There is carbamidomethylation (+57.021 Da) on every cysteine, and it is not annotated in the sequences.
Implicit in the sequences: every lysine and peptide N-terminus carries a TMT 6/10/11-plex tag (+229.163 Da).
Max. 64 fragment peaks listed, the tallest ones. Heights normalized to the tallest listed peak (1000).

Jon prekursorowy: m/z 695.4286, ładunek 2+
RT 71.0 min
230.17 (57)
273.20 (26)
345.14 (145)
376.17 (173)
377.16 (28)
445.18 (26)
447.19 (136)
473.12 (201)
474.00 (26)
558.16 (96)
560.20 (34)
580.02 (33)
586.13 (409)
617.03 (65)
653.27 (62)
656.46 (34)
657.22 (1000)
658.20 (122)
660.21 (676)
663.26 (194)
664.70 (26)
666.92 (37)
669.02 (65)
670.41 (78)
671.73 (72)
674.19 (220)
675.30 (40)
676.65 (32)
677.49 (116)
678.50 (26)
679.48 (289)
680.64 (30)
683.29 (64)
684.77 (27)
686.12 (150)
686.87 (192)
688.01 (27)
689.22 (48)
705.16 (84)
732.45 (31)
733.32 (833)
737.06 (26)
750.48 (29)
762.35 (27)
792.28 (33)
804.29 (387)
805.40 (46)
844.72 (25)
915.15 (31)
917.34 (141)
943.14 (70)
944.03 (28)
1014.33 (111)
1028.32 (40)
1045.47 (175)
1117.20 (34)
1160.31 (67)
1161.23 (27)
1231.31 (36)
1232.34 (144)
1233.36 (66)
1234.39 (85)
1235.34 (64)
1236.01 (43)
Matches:
1. DQLFPLAK [99%]
PTMs: only the fixed ones
Elemental formula: C60[13C]8H110N12[15N]2O16
Theoretical neutral mass: 1388.8433 Da
Precursor mass error: -0.5 ppm
Intensity explained: 56%
Neutral mass: 1388.843 Da
Residues whose order the peaks leave open: none
Peak assignments: 657.22 y4, 733.32 b4, 586.13 b3, 804.29 y5, 473.12 b2, 1045.47 y7, 376.17 y1, 686.12 prec-H2O++, 345.14 b1, 917.34 y6, 447.19 y2, 658.20 y4 13C, 1014.33 b7, 558.16 a3, 705.16 a4, 805.40 y5 13C, 560.20 y3, 377.16 y1 13C, 474.00 b2 13C, 445.18 a2

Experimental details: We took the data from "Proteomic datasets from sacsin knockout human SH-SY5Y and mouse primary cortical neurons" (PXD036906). The sample was prepared from Mus musculus. Protease: trypsin. Method used for fragmentation: CID. Fragment tolerance: 0.5 m/z.